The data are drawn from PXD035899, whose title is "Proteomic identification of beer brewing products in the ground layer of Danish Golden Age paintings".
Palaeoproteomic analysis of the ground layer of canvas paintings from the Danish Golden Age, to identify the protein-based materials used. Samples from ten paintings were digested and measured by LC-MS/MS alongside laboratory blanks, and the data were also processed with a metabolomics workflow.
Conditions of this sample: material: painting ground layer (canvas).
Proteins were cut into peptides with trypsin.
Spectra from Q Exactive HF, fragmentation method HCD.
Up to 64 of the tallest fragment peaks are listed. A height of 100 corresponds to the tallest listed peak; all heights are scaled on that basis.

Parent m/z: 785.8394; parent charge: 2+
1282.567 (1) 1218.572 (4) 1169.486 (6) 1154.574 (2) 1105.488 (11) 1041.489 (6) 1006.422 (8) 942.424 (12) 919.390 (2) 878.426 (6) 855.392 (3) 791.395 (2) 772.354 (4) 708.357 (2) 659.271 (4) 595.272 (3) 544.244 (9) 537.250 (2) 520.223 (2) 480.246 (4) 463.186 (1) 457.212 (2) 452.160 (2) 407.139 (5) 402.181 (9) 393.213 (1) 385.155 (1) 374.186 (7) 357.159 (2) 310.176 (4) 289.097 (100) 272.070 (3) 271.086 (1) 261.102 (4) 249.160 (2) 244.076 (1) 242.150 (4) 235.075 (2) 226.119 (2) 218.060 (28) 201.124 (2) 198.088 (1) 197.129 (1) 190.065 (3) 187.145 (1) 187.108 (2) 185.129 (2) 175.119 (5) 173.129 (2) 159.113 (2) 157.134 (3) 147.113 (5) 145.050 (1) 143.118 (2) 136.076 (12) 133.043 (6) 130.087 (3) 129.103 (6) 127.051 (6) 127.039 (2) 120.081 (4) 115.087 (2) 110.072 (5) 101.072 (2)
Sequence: C[Carbamidomethyl]GALYSM[Oxidation]LDSM[Oxidation]YK
Estimated probability: 0.99
Mods: carbamidomethylation on C1, oxidation on M7 and oxidation on M11
Formula: C66H103N15O23S3
Order not shown by the fragments: C1-G2
Fragment assignments: 129.103: y1-H2O | 130.087: y1-NH3 | 133.043: a1 | 136.076: Imm-Y | 147.113: y1 | 157.134: internal AL-CO | 185.129: internal AL | 190.065: a2 | 218.060: b2 | 235.075: internal SM[Oxidation] | 242.150: internal GAL | 261.102: a3 | 271.086: b3-H2O | 289.097: b3 | 310.176: y2 | 374.186: a4 | 393.213: y3-CH4SO | 402.181: b4 | 457.212: y3 | 463.186: internal SM[Oxidation]LD | 480.246: y4-CH4SO | 544.244: y4 | 595.272: y5-CH4SO | 659.271: y5 | 708.357: y6-CH4SO | 772.354: y6 | 855.392: y7-CH4SO | 919.390: y7 | 942.424: y8-CH4SO | 1006.422: y8 | 1105.488: y9-CH4SO | 1169.486: y9 | 1218.572: y10-CH4SO | 1282.567: y10